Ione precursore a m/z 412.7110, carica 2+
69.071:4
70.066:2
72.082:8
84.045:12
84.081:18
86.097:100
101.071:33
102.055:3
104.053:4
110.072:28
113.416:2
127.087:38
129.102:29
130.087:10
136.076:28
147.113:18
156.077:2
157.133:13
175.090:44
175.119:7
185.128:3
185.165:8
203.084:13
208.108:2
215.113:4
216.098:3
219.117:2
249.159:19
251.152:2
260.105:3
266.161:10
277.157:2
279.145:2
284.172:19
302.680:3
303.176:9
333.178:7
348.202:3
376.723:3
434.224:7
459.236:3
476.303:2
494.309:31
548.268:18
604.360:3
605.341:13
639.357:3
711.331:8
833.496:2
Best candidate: IYNTGEK, secure
PTMs: none | Molecular formula: C36H57N9O13 | Intensity explained: 46% | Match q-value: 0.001 | Order not fixed by the main ion series: G5-E6
Explained peaks:
imm E-H2O	84.05
imm K-NH3	84.08
imm L/I	86.10
imm E	102.06
y1-H2O	129.10
y1-NH3	130.09
imm Y	136.08
y1	147.11
a2	249.16
b2	277.16
y3	333.18
y4	434.22
y5	548.27
y6	711.33

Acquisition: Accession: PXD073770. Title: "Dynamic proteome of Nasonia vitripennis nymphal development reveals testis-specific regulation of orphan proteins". The sample derives from Nasonia vitripennis. The protein sample was treated with trypsin for digestion. Spectra were acquired on Q Exactive HF.